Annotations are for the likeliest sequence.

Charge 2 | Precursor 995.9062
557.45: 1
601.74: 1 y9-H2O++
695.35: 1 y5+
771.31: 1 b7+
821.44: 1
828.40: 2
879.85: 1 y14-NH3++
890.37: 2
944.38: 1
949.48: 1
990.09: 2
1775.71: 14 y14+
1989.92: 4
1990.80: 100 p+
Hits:
1. SQPEAEESC(cam)YDKYNDR: 60%
2. anything else: 40%
Measured neutral mass: 1989.798 Da

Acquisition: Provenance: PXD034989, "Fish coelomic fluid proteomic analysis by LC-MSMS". Digestion: trypsin. Measured on timsTOF Pro.